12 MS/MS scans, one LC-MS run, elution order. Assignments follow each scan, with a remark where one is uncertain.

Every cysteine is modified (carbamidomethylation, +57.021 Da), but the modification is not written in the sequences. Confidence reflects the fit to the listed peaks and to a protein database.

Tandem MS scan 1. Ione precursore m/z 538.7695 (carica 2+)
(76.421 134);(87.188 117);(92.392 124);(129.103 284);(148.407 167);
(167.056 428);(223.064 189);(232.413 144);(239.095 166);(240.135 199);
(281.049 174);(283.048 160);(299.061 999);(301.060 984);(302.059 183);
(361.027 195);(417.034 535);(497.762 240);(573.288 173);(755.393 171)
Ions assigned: y(5) (573.288); y(7)-64 (755.393); b(2)-18 (240.135)
Possible sequences:
#1 EKVM[Oxidation]GFGHR	0.60

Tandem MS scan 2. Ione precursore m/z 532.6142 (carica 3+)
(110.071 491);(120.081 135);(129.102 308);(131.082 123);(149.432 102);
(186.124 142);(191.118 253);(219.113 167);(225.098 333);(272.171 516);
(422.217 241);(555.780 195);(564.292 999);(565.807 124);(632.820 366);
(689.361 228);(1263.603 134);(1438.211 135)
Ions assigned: y(2) +PR (272.171); y(9)(2+) (564.292); y(10)(2+) +H (632.820); y(10)(3+) (422.217); y(11)(2+) +I (689.361); b(2) +AF (219.113); y(9)-17(2+) (555.780); a(2) (191.118); imm H (110.071); imm F (120.081)
Possible sequences:
#1 AFIHPSERKEEPR	0.90

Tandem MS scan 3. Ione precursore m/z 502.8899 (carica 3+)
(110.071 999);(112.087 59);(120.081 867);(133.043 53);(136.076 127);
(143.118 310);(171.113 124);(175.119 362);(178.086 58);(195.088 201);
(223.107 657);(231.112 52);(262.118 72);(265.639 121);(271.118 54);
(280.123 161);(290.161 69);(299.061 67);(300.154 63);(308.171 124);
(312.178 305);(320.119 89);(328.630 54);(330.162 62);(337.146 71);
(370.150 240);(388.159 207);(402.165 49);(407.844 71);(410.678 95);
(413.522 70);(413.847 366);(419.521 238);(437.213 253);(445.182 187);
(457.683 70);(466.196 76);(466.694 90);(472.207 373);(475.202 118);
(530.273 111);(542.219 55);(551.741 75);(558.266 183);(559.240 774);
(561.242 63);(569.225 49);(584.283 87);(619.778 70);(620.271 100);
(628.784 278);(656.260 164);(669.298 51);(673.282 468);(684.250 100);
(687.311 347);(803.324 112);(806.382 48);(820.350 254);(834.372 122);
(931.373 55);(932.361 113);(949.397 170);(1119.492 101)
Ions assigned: y(1) +R (175.119); y(2) +H (312.178); y(3) +C (472.207); y(4) +S (559.240); y(4)(2+) (280.123); y(5) +N (673.282); y(5)(2+) (337.146); y(6) +F (820.350); y(6)(2+) (410.678); y(7) +E (949.397); y(7)(2+) (475.202); y(9) +GI (1119.492); y(10)(2+) +H (628.784); y(10)(3+) (419.521); b(3) +SYH (388.159); b(4) +G (445.182); b(5) +I (558.266); b(6) +E (687.311); b(7) +F (834.372); y(4)-17 (542.219); y(4)-18(2+) (271.118); y(5)-17 (656.260); y(5)-17(2+) (328.630); y(6)-17 (803.324); y(6)-17(2+) (402.165); y(7)-18 (931.373); y(7)-17 (932.361); y(7)-17(2+) (466.694); y(9)-17(2+) (551.741); y(10)-18(2+) (619.778); y(10)-17(2+) (620.271); b(3)-18 (370.150); b(6)-18 (669.298); b(8)-17(2+) (466.196); a(2) (223.107); a(5) (530.273); a(7) (806.382); int. GI-28 (143.118); int. GI (171.113); int. HG (195.088); int. FN (262.118); int. GIE (300.154); int. HGI (308.171); int. HGIE (437.213); imm H (110.071); imm R-17 (112.087); imm F (120.081); imm C(cam) (133.043); imm Y (136.076)
Possible sequences:
#1 SYHGIEFNSCHR	0.99

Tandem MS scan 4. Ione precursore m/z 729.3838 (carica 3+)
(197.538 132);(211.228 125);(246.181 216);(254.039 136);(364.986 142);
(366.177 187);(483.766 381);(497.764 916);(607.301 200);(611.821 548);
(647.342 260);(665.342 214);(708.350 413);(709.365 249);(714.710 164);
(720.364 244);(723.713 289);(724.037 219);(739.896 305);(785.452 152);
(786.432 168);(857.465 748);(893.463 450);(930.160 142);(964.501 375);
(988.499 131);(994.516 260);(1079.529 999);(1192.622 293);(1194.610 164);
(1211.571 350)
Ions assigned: y(5) (607.301); y(6) +T (708.350); y(8) +GK (893.463); y(9) +A (964.501); y(10) +D (1079.529); y(11) +I (1192.622); y(12)(2+) +H (665.342); b(7) (786.432); b(8) +A (857.465); b(9) +H (994.516); b(9)(2+) (497.764); b(11)(2+) +ID (611.821); b(12)(2+) +A (647.342); b(14)(2+) +GK (739.896); p-17(3+) (723.713); int. HID (366.177)
Possible sequences:
#1 TRNIGIMAHIDAGKTTTTER	0.90

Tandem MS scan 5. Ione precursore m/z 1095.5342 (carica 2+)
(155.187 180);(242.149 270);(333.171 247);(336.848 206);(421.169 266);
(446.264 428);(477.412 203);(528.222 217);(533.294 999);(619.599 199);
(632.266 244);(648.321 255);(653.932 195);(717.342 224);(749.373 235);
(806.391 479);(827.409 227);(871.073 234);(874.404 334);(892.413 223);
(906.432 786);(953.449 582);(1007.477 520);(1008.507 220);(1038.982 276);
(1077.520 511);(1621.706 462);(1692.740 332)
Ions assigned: y(7) (906.432); y(8) +T (1007.477); y(13) (1621.706); y(14) +A (1692.740); y(17)(2+) +QQK (1038.982); b(2) +IQ (242.149); b(7) (827.409); b(15)-18(2+) (892.413); int. QEY (421.169)
Possible sequences:
#1 IQQKAEEENITPQEYVDR	0.90

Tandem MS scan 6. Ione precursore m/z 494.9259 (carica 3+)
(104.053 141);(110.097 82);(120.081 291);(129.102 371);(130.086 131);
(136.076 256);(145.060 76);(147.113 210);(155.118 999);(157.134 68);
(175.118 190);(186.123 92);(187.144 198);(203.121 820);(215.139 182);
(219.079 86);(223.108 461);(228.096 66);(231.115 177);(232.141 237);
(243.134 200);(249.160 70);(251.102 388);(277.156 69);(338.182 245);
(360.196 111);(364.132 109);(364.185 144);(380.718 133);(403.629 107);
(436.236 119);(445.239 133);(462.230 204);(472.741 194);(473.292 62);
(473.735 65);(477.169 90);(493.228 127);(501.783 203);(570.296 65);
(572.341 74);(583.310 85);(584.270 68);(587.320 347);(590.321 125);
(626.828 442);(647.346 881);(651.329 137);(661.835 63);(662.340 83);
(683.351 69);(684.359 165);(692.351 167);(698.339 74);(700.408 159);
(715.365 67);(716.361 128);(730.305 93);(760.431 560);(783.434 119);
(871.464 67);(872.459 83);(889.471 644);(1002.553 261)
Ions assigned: y(1) +R (175.118); y(2) +G (232.141); y(4) +TE (462.230); y(5) +K (590.321); y(6) +G (647.346); y(7) +I (760.431); y(7)(2+) (380.718); y(8) +E (889.471); y(8)(2+) (445.239); y(9) +I (1002.553); y(9)(2+) (501.783); y(10)(2+) +Y (583.310); y(11)(2+) +S (626.828); y(12)(2+) +M (692.351); b(2) +VM (231.115); y(4)-17(2+) (223.108); y(8)-18 (871.464); y(8)-18(2+) (436.236); y(12)-18(2+) (683.351); a(2) (203.121); int. GK (186.123); int. IE-28 (215.139); int. MS (219.079); int. IE (243.134); int. YI-28 (249.160); int. SY (251.102); int. YI (277.156); int. SYI (364.185); int. SYIE (493.228); imm M (104.053); imm Y (136.076)
Possible sequences:
#1 VMSYIEIGKTEGR	0.99

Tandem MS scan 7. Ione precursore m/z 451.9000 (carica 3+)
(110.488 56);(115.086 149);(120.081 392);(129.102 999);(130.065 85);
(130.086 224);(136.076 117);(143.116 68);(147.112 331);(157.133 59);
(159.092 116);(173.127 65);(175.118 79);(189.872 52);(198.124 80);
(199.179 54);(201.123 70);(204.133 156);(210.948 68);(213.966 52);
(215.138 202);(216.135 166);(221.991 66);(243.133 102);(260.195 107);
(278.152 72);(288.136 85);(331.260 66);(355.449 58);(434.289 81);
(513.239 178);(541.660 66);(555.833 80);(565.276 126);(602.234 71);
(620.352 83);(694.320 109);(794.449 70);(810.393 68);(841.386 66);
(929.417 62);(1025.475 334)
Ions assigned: y(1) +K (147.112); y(2) +M (278.152); y(4) +TW (565.276); y(5) +E (694.320); y(6) +F (841.386); y(8) +PS (1025.475); y(8)(2+) (513.239); b(2) +LS (201.123); y(1)-18 (129.102); y(1)-17 (130.086); a(2) (173.127); imm F (120.081); imm W (159.092)
Possible sequences:
#1 LSKPSFETWMK	0.99

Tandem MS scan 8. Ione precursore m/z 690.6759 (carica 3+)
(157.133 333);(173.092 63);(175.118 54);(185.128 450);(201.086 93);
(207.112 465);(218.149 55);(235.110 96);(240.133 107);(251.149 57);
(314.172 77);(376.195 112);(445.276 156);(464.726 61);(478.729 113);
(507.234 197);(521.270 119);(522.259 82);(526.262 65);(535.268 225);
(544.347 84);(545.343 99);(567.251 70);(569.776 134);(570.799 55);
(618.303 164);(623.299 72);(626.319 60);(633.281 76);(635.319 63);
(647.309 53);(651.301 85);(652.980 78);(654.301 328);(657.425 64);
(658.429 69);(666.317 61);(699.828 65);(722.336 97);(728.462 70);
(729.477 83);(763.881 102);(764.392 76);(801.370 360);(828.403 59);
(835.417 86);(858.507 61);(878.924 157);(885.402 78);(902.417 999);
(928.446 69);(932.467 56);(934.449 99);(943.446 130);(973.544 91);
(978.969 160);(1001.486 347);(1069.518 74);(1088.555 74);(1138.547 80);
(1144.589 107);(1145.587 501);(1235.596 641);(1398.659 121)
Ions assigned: y(1) +R (175.118); y(4) +SGG (376.195); y(5) +M (507.234); y(6) +F (654.301); y(7) +F (801.370); y(8) +T (902.417); y(9) +V (1001.486); y(10) +H (1138.547); y(10)(2+) (569.776); y(11) +P (1235.596); y(11)(2+) (618.303); y(12) +Y (1398.659); y(12)(2+) (699.828); y(13)(2+) +K (763.881); y(14)(2+) +E (828.403); y(15)(2+) +T (878.924); y(16)(2+) +E (943.446); y(17)(2+) +A (978.969); y(17)(3+) (652.980); b(2) +IA (185.128); b(3) +E (314.172); b(7) (835.417); b(8) +P (932.467); b(9)(2+) +H (535.268); b(11)(2+) +VT (635.319); y(16)-18(2+) (934.449); b(9)-18(2+) (526.262); b(11)-18(2+) (626.319); a(2) (157.133); int. AE-28 (173.092); int. AE (201.086)
Possible sequences:
#1 IAETEKYPHVTFFMSGGR	0.99
Probable co-eluting peptide: AYGDDEALVGGIAK, 2+, precursor 689.85. Ions: y(2) (218.149); y(5) (445.276); y(6) (544.347); y(7) (657.425); y(8) (728.462); y(12) (1144.589)

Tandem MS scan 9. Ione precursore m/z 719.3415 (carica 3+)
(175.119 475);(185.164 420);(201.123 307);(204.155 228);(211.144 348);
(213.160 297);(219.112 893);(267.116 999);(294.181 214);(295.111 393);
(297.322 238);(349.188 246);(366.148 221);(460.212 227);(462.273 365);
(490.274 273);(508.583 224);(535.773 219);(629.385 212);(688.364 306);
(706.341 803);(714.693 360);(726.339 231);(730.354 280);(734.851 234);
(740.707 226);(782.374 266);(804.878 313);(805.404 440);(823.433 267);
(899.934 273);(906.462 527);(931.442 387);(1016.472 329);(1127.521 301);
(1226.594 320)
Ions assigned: y(3) +AMK (349.188); y(4) +L (462.273); y(6) +ED (706.341); y(7) +V (805.404); y(8) +T (906.462); y(17)(2+) (931.442); b(2) +YM (295.111); b(3) +A (366.148); b(9) (1016.472); a(2) (267.116)
Possible sequences:
#1 YMALLHDTASM[Oxidation]TVEDLAMK	0.90

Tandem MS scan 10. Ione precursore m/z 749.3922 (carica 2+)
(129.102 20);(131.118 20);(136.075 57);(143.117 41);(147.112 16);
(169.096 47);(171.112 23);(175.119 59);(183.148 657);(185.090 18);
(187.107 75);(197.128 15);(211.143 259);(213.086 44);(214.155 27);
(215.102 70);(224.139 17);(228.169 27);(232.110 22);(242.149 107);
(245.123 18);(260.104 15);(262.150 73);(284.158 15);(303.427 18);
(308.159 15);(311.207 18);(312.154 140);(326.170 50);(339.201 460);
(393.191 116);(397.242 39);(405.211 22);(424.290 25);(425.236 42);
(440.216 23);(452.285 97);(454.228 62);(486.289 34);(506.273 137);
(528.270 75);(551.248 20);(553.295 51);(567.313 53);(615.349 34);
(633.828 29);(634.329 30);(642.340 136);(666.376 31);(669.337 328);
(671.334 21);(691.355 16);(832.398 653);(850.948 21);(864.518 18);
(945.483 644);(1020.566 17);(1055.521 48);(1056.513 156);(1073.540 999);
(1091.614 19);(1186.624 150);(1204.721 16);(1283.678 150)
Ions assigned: y(1) +R (175.119); y(2) +S (262.150); y(3) +M (393.191); y(4) +L (506.273); y(5) +Y (669.337); y(6) +Y (832.398); y(7) +L (945.483); y(8) +Q (1073.540); y(9) +I (1186.624); y(10) +P (1283.678); y(10)(2+) (642.340); b(2) +VD (215.102); b(3) +P (312.154); b(4) +I (425.236); b(5) +Q (553.295); b(6) +L (666.376); y(2)-17 (245.123); y(8)-18 (1055.521); y(8)-17 (1056.513); y(8)-18(2+) (528.270); y(10)-17(2+) (633.828); a(2) (187.107); a(3) (284.158); a(4) (397.242); int. PI-28 (183.148); int. DP-28 (185.090); int. PI (211.143); int. DP (213.086); int. IQ-28 (214.155); int. IQ (242.149); int. DPI (326.170); int. PIQ (339.201); int. QLY (405.211); int. LYY (440.216); int. PIQL (452.285); int. DPIQ (454.228); int. PIQLY (615.349); imm Y (136.075); y(10)-17(2+) iso1 (634.329)
Possible sequences:
#1 VDPIQLYYLMSR	0.99

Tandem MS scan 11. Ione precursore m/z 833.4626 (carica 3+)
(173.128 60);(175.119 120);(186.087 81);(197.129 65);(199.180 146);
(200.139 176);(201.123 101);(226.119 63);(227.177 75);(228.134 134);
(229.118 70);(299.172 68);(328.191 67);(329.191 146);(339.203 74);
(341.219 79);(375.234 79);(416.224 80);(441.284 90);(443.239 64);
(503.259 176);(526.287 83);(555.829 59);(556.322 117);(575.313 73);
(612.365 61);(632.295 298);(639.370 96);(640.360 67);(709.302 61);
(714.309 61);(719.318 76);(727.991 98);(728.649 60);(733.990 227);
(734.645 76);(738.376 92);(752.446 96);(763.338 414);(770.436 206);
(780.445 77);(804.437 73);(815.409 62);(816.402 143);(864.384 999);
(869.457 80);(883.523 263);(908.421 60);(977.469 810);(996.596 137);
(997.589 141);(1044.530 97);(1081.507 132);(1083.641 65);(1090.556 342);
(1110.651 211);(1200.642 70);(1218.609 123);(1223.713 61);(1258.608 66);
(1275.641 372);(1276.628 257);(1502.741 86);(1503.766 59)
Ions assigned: y(1) +R (175.119); y(3) +GP (329.191); y(4) +S (416.224); y(5) +S (503.259); y(6) +E (632.295); y(7) +M (763.338); y(8) +T (864.384); y(9) +L (977.469); y(10) +L (1090.556); y(11) +Q (1218.609); y(12) +G (1275.641); y(14) +NI (1502.741); b(2) +AK (200.139); b(4) +QI (441.284); b(7) +DTI (770.436); b(8) +L (883.523); b(9) +I (996.596); b(10) +N (1110.651); b(10)(2+) (555.829); b(11) +I (1223.713); b(11)(2+) (612.365); y(12)-17 (1258.608); b(14)-18(2+) (752.446); int. GQ (186.087); int. IL-28 (199.180); int. ID-28 (201.123); int. IL (227.177); int. IN (228.134); int. ID (229.118); int. IGQ (299.172); int. LIN (341.219)
Possible sequences:
#1 AKQIDTILINIGQLLTMESSGPR	0.99

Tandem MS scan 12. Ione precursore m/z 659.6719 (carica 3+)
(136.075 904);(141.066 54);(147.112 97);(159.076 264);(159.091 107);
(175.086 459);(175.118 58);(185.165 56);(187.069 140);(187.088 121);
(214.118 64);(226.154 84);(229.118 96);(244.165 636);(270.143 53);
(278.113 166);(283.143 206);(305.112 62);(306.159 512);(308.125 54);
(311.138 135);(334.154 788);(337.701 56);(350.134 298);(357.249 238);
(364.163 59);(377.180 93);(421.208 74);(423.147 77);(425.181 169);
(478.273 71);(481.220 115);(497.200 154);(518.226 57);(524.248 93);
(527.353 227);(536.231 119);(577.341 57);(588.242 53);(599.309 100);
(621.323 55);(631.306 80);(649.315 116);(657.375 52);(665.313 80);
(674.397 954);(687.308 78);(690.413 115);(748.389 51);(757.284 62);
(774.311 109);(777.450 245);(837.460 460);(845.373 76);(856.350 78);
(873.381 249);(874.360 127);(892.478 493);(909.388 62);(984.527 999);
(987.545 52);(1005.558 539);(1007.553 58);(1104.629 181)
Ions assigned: y(1) +K (147.112); y(2) +P (244.165); y(3) +L (357.249); y(5) +GI (527.353); y(6) +Y (690.413); y(7) +S (777.450); y(8) +D (892.478); y(9) +L (1005.558); y(10) +V (1104.629); y(16)(3+) (621.323); b(2) +DA (187.069); b(3) +Y (350.134); b(4) +F (497.200); b(6) +YN (774.311); b(7) +V (873.381); y(2)-18 (226.154); y(9)-18 (987.545); b(6)-17 (757.284); b(7)-17 (856.350); a(2) (159.076); int. NV (214.118); int. LD (229.118); int. YN (278.113); int. YF-28 (283.143); int. SYG (308.125); int. YF (311.138); int. YNV (377.180); int. SYGI (421.208); int. DSYG (423.147); int. FYN (425.181); int. FYNV (524.248); int. YFYN (588.242); imm Y (136.075)
Possible sequences:
#1 DAYFYNVVLDSYGILPK	0.99
Probable co-eluting peptide: FWFYPVFVGR, 2+, precursor 659.34. Ions: y(1) (175.118); b(2) (334.154); y(4) (478.273); b(3) (481.220); y(5) (577.341); y(6) (674.397); y(7) (837.460); y(8) (984.527)

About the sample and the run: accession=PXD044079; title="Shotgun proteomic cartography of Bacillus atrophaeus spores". Sampled organism(s): Bacillus atrophaeus ATCC 9372. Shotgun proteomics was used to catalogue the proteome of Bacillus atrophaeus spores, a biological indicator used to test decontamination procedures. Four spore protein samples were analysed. Sample details: strain: ATCC 9372; material: spores; extract: SDS-PAGE single band, trypsin digest. The peptides come from proteins digested with trypsin. The instrument in this experiment was Q Exactive HF.